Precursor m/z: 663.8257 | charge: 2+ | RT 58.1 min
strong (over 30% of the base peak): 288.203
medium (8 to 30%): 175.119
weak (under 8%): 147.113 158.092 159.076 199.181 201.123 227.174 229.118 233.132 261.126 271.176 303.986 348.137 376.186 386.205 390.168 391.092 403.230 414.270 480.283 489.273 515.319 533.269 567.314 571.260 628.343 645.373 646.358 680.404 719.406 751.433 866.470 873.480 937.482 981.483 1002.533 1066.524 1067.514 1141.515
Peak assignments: y1 147.113; a2 233.132; b2 261.126; b3 390.168; y4 414.270; y5 515.319; y7 719.406; y9-64 873.480; y9 937.482; y10 1066.524
Shortlist:
  M[+15.9949]IEAM[+15.9949]GFTGPLK | probable
Theoretical neutral mass: 1325.6359 Da
Error: +0.7 ppm
Bonds covered: 6 of 11
Stretches of unproven order: M1-I2, A4-M5, G6-F7, G9-L11
Further peaks fit a co-eluting peptide: DAC[+57.0215]DDALSAYVK (2+, m/z 664.30): y4 480.283; y5 567.314; y7 751.433; y9 981.483; y10 1141.515

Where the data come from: Sample from Danio rerio. The sample: material: photoreceptor outer segments (retina); genotype: bbs1 knockout; time: adult, 5 months; extract: sucrose gradient enriched outer segments. Digestion: trypsin. Instrument: Q Exactive HF, HCD.